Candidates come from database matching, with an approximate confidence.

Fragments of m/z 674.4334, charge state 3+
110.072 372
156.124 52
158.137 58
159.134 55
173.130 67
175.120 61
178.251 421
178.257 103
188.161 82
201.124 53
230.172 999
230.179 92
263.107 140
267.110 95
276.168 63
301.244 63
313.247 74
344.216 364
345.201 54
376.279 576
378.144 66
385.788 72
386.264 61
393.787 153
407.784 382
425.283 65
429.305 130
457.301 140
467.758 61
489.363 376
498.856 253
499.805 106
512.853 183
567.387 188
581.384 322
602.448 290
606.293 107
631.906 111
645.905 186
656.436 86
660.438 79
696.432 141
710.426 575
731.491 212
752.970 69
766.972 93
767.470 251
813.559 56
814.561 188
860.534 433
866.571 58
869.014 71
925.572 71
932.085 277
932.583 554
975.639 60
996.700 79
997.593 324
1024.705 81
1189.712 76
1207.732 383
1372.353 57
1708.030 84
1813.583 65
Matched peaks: y1 +K[+229.1629] 376.28, y2 +I 489.36, y3 +I 602.45, y4 +E 731.49, y5 +E 860.53, y6 +H 997.59, y8 +PL 1207.73, b1 +[+229.1629]-N 344.22, b2 +I 457.30, b3 +K[+229.1629] 814.56, b3²⁺ 407.78, b5 +PL 1024.71, b5²⁺ 512.85, b6²⁺ +H 581.38, b7²⁺ +E 645.91, b8²⁺ +E 710.43, b9²⁺ +I 766.97, y8-H2O 1189.71, a2 429.31, a5 996.70, int. HE 267.11, int. PLHEE 606.29, H immonium 110.07, intact tag 230.17
Potential peptides:
1. [+229.1629]-NIK[+229.1629]PLHEEIIK[+229.1629], confident
Elemental formula: C85[13C]12H164N19[15N]3O23; Monoisotopic mass: 2020.2653 Da; Intensity explained: 60%; Cleavages seen: 9 of 10; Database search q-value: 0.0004; Protein match: YCII-related (Dhaf_1746, B8FPX8); Location: 8-18; Organism: Desulfitobacterium hafniense; Neutral mass: 2020.278 Da

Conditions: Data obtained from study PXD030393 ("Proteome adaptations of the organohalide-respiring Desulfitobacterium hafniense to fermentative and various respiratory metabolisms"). Sample: Desulfitobacterium hafniense DCB-2. Conditions of this sample: strain: DCB-2; material: cells; extract: OFF-Gel peptide fraction; fraction: 09. The peptides come from proteins digested with trypsin. Data were collected with HCD fragmentation on Orbitrap Fusion Lumos.